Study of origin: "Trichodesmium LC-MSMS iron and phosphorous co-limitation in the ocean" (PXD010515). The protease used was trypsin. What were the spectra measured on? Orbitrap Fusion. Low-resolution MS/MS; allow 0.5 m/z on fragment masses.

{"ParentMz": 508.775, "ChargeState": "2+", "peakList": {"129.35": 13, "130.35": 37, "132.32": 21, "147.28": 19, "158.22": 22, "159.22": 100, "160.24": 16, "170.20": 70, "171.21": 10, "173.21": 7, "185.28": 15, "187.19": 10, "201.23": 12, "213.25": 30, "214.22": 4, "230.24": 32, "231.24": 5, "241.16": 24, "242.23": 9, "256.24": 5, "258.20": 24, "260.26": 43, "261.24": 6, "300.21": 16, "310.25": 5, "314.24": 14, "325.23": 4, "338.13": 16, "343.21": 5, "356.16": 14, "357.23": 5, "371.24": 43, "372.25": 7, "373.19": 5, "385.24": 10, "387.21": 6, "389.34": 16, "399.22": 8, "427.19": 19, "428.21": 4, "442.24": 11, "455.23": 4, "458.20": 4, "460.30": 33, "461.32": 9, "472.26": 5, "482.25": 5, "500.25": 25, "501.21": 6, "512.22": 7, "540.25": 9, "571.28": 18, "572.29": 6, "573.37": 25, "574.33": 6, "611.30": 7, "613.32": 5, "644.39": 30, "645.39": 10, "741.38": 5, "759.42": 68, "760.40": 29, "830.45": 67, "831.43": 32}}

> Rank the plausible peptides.
1. WADALAELK - 0.99

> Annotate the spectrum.
y_7+	759.42
y_8+	830.45
y_3-H2O+ or y_7-H2O++	371.24
y_2+	260.26
y_4+	460.30
a_2+	230.24
y_8+ iso1	831.43
y_6+	644.39
y_7+ iso1	760.40
y_5+	573.37
b_2+	258.20
y_1+	147.28
y_3+	389.34
y_4-H2O+	442.24
y_6+ iso1	645.39
y_4+ iso1	461.32
y_5+ iso1	574.33
b_3+	373.19
y_7-H2O+	741.38